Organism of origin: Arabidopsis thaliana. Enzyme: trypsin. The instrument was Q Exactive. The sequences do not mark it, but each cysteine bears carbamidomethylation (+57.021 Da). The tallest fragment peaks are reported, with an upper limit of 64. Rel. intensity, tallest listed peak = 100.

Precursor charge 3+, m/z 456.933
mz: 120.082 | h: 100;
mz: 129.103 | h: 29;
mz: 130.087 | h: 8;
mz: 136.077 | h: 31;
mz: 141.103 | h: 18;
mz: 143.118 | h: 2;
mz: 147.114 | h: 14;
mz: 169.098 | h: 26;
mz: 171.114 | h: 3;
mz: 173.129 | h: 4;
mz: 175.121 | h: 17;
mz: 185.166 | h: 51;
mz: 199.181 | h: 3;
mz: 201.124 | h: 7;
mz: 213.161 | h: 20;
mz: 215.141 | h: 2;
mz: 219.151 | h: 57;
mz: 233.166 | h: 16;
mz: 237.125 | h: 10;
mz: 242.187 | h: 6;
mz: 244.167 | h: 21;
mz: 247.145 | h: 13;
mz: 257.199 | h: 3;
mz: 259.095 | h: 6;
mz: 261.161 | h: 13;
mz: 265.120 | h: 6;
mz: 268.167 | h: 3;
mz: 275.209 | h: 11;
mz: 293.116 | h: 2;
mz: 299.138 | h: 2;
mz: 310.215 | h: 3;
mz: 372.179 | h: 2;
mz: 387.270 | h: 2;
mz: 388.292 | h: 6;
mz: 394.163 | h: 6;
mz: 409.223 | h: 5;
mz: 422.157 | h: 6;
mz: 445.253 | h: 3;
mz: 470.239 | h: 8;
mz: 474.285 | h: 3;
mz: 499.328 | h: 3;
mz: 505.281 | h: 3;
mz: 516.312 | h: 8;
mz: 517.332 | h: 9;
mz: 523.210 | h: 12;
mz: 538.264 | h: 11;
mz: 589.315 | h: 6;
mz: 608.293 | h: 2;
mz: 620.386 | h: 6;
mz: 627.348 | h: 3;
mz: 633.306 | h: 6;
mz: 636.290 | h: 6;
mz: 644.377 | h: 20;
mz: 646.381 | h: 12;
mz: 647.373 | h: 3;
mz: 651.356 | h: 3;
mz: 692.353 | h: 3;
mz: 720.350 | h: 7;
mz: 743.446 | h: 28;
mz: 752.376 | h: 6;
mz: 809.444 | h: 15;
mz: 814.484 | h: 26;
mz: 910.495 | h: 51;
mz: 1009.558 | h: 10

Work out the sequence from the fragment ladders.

The 3+ precursor at m/z 456.933 corresponds to a neutral mass of 1367.777 Da.

y-ion ladder, read starting at the C-terminus, from H2O plus a proton (19.018):
y1 147.114: +128.096 = K
y2 275.209: +128.095 = K
y3 388.292: +113.083 = L/I
y4 517.332: +129.040 = E
y5 646.381: +129.049 = E
y6 809.444: +163.063 = Y
y7 910.495: +101.051 = T
y8 1009.558: +99.063 = V
Interval from the last y ion to the full peptide (MH+): 359.23 = unidentified residues

Sequence with mass gaps: {359.23}VTYEELKK. Any L could be I.

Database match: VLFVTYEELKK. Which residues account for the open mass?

Gap 359.23 -> VLF (359.221)
The peptide's calculated mass is 1367.770 Da.

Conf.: 99%
Peaks accounted for: 147.114 [y1], 275.209 [y2], 388.292 [y3], 517.332 [y4], 646.381 [y5], 809.444 [y6], 910.495 [y7], 1009.558 [y8], 505.281 [y8++], 213.161 [b2], 129.103 [y1-H2O], 130.087 [y1-NH3], 257.199 [y2-H2O], 499.328 [y4-H2O], 185.166 [a2], 173.129 [internal-VT-CO], 201.124 [internal-VT], 219.151 [internal-FV-CO], 233.166 [internal-LF-CO], 237.125 [internal-TY-CO], 242.187 [internal-LK], 247.145 [internal-FV], 259.095 [internal-EE], 261.161 [internal-LF], 265.120 [internal-TY], 293.116 [internal-YE], 372.179 [internal-EEL], 394.163 [internal-TYE], 422.157 [internal-YEE], 120.082 [imm F], 136.077 [imm Y]